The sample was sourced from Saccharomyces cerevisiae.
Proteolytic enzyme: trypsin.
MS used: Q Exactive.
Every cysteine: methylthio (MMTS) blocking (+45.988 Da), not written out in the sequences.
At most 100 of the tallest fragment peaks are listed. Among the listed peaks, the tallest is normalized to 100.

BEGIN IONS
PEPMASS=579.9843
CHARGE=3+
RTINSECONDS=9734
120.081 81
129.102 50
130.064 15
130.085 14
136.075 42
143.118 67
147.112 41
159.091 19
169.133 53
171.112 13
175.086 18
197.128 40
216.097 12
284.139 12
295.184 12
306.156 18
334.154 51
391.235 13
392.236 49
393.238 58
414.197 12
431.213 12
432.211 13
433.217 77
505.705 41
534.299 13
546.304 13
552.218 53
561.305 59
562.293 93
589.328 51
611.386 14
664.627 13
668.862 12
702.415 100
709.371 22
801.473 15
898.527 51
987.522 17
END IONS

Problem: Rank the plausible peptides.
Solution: FWVIYMPVLSQQVK (prob. 99%)

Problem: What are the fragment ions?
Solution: 147.112 (y1), 589.328 (y5), 702.415 (y6), 801.473 (y7), 898.527 (y8), 334.154 (b2), 433.217 (b3), 546.304 (b4), 709.371 (b5), 129.102 (y1-H2O), 130.085 (y1-NH3), 392.236 (y7-H2O^2), 306.156 (a2), 169.133 (PV-CO internal), 197.128 (PV internal), 216.097 (SQ internal), 120.081 (imm F), 136.075 (imm Y), 159.091 (imm W)